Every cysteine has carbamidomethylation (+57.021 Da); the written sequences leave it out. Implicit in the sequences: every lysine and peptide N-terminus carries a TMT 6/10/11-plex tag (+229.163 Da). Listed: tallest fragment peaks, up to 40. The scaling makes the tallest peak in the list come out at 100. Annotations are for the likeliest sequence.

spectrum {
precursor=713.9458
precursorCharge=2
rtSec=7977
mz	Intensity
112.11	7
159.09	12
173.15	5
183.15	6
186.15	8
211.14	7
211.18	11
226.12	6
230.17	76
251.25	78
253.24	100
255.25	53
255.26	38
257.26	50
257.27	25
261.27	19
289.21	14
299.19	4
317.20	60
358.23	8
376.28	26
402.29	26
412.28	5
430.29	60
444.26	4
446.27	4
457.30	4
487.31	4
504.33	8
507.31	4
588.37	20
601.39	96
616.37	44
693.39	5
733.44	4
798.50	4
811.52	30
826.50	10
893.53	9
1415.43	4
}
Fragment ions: 159.09 Imm-W; 183.15 internal-PL-CO; 211.14 internal-PL; 226.12 internal-PQ; 230.17 tag ion; 289.21 a1; 317.20 b1; 376.28 y1; 402.29 a2; 412.28 b2-H2O; 430.29 b2; 487.31 y2-NH3; 504.33 y2; 588.37 a3; 601.39 y3; 616.37 b3; 798.50 a5; 811.52 y5; 826.50 b5
Best match: SLWPLPQK
Certainty: near certain, 99%
PTMs: only the fixed ones; Theoretical neutral mass: 1425.8750 Da; Precursor error: +1.5 ppm; Explained intensity: 54%; Bond coverage: 6 of 7; Neutral mass: 1425.877 Da

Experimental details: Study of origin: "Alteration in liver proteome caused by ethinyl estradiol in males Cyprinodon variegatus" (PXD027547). The sample comes from Cyprinodon variegatus. Recorded for this sample: run type: fraction series; material: liver; sex: male; TMT mix: 5 ethinyl estradiol 100 ng/L pools and 5 solvent control (DMSO) pools; time: 7 days exposure. The digesting enzyme was trypsin. The mass spectrometer used for acquisition was LTQ Orbitrap Elite.